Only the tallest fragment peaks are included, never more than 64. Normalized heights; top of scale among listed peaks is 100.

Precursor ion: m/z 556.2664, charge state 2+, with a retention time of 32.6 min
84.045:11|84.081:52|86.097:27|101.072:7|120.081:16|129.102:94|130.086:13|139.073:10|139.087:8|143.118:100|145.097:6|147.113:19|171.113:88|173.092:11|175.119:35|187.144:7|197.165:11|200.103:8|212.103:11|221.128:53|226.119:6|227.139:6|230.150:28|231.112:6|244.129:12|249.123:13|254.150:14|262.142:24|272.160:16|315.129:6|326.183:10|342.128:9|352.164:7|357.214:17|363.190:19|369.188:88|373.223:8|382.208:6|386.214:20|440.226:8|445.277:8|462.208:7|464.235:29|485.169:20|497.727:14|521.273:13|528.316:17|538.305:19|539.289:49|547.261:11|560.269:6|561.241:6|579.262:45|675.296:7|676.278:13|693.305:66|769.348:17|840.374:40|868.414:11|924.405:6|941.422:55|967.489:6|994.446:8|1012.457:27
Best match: VATFNDTTKD, 0.99
Mods: none
Precursor mass error: -1.0 ppm
Matched intensity: 55%
Source protein: Putative immunoreactive 43 kDa antigen PG32 (PBR_2501, D8DZE1)
Species: Segatella baroniae
Precursor neutral mass: 1110.518 Da
Peak assignments: a2 = 143.118; b2 = 171.113; y6 = 693.305; y8 = 941.422; internal TF-CO = 221.128; imm(K-NH3) = 84.081; y5 = 579.262; y7 = 840.374; y4 = 464.235; internal TK = 230.150; y9 = 1012.457; y2 = 262.142; y3 = 363.190; imm(F) = 120.081; b3 = 272.160; b3-H2O = 254.150; y9-H2O^2+ = 497.727; internal TF = 249.123; y6-NH3 = 676.278; y2-H2O = 244.129; internal AT = 173.092; precursor-H2O^2+ = 547.261; y9-H2O = 994.446; y8-H2O^2+ = 462.208; y6-H2O = 675.296; internal AT-CO = 145.097; internal TF-H2O = 231.112

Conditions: The specimen is from Segatella baroniae B14. Sample conditions: strain: B14; material: cells; medium: M2-B. Cleavage enzyme: trypsin. The measurements used Q Exactive HF as the mass spectrometer and HCD for fragmentation.